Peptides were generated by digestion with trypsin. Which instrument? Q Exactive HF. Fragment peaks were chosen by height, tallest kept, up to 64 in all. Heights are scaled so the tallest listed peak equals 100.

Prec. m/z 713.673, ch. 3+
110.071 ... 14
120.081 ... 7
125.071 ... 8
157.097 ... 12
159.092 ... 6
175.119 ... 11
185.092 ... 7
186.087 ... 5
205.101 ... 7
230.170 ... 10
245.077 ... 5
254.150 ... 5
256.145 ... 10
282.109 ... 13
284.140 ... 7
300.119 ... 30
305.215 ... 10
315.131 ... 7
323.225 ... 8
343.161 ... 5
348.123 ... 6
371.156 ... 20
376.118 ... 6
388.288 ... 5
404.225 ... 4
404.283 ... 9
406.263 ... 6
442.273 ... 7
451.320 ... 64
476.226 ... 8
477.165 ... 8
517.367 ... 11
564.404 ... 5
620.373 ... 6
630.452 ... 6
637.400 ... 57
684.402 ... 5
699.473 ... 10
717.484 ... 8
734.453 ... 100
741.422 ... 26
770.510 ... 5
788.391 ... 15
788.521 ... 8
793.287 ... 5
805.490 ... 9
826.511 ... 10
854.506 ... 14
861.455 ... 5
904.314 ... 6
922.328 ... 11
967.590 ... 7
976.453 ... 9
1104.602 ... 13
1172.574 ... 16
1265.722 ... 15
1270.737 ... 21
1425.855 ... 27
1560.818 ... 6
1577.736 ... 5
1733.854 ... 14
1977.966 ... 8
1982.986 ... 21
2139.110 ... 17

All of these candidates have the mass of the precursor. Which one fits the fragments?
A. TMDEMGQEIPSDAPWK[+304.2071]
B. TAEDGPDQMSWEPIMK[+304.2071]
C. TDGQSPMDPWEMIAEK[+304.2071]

Final answer: A, TMDEMGQEIPSDAPWK[+304.2071]. The b and y ions that match come to 9 for A, 1 for B and 1 for C.

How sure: 99%
Explained peaks: 159.092 W immonium, 205.101 a2, 282.109 int. PSD-H2O, 300.119 int. PSD, 305.215 intact tag, 315.131 int. GQE, 348.123 b3, 371.156 int. PSDA, 376.118 int. MDE, 451.320 y1, 477.165 b4, 620.373 y2-NH3, 637.400 y2, 734.453 y3, 793.287 b7, 805.490 y4, 904.314 b8-H2O, 922.328 b8, 1104.602 y7